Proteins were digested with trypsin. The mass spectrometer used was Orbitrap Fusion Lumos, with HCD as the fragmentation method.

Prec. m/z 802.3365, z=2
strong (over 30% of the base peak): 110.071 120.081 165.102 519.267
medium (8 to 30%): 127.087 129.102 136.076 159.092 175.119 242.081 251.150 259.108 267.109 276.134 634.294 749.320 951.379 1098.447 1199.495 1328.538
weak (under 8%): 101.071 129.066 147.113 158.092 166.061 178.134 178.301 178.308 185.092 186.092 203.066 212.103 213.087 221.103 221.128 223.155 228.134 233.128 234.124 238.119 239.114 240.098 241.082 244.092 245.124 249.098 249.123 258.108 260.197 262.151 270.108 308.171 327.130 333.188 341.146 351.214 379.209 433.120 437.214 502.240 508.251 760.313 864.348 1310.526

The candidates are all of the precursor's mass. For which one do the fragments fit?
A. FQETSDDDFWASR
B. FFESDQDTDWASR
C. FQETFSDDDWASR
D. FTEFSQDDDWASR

C, that is, FQETFSDDDWASR.

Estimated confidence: high
Marked peaks: imm(Q) = 101.07 | imm(F) = 120.08 | y(1)-NH3+ = 158.09 | imm(W) = 159.09 | y(1)+ = 175.12 | internal SD = 203.07 | internal TF-CO = 221.13 | internal QE-H2O = 240.10 | y(2)-NH3+ = 245.12 | internal TF = 249.12 | internal QE = 258.11 | b(2)-NH3+ = 259.11 | y(2)+ = 262.15 | b(2)+ = 276.13 | y(3)+ = 333.19 | internal SDDD = 433.12 | y(4)-NH3+ = 502.24 | y(4)+ = 519.27 | y(5)+ = 634.29 | y(6)+ = 749.32 | y(7)+ = 864.35 | y(8)+ = 951.38 | y(9)+ = 1098.45 | y(10)+ = 1199.50 | y(11)-H2O+ = 1310.53 | y(11)+ = 1328.54